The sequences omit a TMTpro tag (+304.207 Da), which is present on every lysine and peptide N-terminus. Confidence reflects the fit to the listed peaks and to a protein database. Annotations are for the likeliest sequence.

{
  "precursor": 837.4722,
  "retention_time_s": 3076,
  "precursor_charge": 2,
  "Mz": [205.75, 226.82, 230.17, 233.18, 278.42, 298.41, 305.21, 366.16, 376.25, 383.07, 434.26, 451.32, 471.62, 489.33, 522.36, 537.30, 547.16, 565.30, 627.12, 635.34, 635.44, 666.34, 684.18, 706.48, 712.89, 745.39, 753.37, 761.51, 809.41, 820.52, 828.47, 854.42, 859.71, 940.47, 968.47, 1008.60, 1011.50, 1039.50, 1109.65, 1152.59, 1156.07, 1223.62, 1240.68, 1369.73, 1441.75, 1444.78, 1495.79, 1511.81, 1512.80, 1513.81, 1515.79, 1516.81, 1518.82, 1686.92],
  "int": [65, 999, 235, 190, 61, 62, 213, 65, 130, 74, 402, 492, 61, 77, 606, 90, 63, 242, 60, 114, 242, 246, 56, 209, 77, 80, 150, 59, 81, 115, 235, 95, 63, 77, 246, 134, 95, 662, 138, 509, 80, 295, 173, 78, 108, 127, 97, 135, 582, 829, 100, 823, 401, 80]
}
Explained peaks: y_1 +K (451.32), y_2 +A (522.36), y_3 +I (635.44), y_4 +A (706.48), y_5 +N (820.52), y_7 +ST (1008.60), y_8 +T (1109.65), y_9 +M (1240.68), b_1 +E (434.26), b_2 +M (565.30), b_3 +T (666.34), b_4 +S (753.37), b_5 +T (854.42), b_6 +N (968.47), b_7 +A (1039.50), b_8 +I (1152.59), b_9 +A (1223.62), a_2 (537.30), a_6 (940.47), precursor-H2O^2+ (828.47), intact tag (305.21)
Leading candidate: EMTSTNAIAK
Confidence: almost certain
Other contenders: none found
Modifications: only the fixed ones; Molecular formula: C59[13C]14H126N14[15N]4O23S; Monoisotopic mass: 1672.9315 Da; Precursor mass error: -1.0 ppm; Explained intensity: 47%; Cleavages seen: 9 of 9; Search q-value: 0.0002; Protein: Biotin--synthetase (birA, Q6MJL2); Taxon: Bdellovibrio bacteriovorus; Order not fixed by the main ion series: none

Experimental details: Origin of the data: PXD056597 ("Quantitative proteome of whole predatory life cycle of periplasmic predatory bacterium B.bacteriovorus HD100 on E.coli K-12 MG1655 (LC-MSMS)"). Species of origin: Bdellovibrio bacteriovorus HD100. The sample: strain: HD100 and K-12 MG1655; material: cell pellet; genotype: wild type; medium: Ca/HEPES buffer. Proteins were cut into peptides with trypsin. Instrument = Orbitrap Fusion Lumos.